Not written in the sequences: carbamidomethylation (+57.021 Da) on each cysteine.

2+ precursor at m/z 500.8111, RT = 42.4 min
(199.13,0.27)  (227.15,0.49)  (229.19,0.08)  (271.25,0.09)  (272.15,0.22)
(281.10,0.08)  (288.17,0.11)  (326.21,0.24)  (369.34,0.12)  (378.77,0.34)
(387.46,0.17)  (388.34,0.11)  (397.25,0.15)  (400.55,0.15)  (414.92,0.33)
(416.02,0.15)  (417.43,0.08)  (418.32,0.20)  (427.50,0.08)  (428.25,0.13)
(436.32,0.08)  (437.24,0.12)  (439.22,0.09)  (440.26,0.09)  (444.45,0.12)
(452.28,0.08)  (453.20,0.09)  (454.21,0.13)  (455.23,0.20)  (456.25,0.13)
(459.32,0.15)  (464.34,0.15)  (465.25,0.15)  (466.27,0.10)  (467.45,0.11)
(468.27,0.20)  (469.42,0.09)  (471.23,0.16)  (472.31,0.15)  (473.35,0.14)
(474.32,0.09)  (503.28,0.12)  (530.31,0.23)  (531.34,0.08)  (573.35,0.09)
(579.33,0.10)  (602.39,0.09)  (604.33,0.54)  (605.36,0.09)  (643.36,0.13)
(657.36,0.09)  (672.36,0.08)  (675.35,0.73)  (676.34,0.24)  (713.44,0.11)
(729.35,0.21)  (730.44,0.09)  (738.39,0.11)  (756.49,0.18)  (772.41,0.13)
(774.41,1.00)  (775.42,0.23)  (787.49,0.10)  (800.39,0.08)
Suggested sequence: LLVATSQLR (99%)
Calculated monoisotopic mass: 999.6077 Da
Mass error: -0.0 ppm
Matched intensity: 43%
Bond coverage: 5 of 8
Protein match: ATP-dependent DEAD/H RNA helicase (TCDM_00363, V5DU12)
Organism: Trypanosoma cruzi
Neutral mass: 999.608 Da
Order not fixed by the main ion series: S6-Q7, L8-R9
Labelled peaks: 774.41: y7, 675.35: y6, 604.33: y5, 227.15: b2, 378.77: y7-18^2+, 199.13: a2, 326.21: b3, 676.34: y6 iso1, 775.42: y7 iso1, 397.25: b4, 503.28: y4, 713.44: b7, 288.17: y2, 605.36: y5 iso1, 657.36: y6-18

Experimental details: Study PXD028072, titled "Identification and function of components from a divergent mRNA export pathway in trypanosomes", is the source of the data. The sample is from Trypanosoma cruzi Dm28c. Conditions of this sample: strain: Dm28c; genotype: wild type. The sample was digested using trypsin. Tandem mass spectra were obtained on LTQ Orbitrap XL ETD. Expect fragment mass errors of up to 0.5 m/z.